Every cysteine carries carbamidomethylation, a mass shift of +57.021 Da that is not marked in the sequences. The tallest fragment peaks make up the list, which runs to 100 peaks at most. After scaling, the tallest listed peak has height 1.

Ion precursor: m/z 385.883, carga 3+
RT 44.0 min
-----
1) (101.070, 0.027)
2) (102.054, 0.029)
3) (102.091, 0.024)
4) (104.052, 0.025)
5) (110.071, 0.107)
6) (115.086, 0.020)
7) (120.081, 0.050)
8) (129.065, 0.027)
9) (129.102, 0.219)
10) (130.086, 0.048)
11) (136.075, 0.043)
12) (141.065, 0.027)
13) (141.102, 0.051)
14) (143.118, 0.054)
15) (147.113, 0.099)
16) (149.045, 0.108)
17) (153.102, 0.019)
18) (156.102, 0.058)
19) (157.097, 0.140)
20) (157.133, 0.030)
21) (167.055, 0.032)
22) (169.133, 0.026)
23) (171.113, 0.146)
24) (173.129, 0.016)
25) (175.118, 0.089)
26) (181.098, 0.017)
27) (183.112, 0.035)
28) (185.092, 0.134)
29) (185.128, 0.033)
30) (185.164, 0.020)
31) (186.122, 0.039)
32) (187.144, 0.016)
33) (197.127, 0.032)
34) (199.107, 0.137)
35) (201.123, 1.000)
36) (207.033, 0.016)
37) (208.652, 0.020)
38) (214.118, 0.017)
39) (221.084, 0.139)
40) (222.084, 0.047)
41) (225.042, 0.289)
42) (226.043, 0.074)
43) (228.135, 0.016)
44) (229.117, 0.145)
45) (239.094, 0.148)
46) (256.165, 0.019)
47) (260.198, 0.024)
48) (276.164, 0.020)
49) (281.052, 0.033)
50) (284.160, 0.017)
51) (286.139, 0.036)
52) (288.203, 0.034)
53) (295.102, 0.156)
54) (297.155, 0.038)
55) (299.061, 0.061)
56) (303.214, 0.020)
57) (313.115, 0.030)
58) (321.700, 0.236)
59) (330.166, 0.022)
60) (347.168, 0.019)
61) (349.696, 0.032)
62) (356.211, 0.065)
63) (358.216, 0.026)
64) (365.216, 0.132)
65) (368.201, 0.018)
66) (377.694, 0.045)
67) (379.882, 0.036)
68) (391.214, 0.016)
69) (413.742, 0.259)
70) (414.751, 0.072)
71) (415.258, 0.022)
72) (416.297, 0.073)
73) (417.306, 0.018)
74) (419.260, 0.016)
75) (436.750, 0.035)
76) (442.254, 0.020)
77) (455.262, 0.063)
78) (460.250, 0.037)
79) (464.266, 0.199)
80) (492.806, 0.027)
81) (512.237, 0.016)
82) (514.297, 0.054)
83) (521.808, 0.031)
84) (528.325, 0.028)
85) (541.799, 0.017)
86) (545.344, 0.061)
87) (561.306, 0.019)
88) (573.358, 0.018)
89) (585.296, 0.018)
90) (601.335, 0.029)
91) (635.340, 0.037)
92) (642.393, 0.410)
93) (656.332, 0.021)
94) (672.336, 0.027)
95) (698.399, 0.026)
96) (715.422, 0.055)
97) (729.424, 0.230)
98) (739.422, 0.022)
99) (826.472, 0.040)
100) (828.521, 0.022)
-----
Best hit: DITPSPELRK
Probability correct: 99%
Modified residues: none
Molecular formula: C50H86N14O17
Bonds covered: 8 of 9
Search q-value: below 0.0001
Order not shown by the fragments: D1-I2
Matched peaks: 102.054 Imm-E; 129.102 y1-H2O; 130.086 y1-NH3; 147.113 y1; 157.097 int. PS-CO; 171.113 int. TP-CO; 181.098 int. TP-H2O; 185.092 int. PS; 199.107 int. TP; 201.123 a2; 208.652 y3 2+; 229.117 b2; 276.164 y7 3+; 286.139 int. TPS; 303.214 y2; 321.700 y5 2+; 330.166 b3; 356.211 y6-H2O 2+; 365.216 y6 2+; 379.882 precursor-H2O 3+; 413.742 y7 2+; 416.297 y3; 455.262 y8-H2O 2+; 464.266 y8 2+; 545.344 y4; 642.393 y5; 729.424 y6; 826.472 y7

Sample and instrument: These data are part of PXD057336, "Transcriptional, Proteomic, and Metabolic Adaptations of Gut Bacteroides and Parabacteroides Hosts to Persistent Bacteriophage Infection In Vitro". Cleavage enzyme: trypsin. Acquisition details: instrument Orbitrap Exploris 480, fragmentation HCD.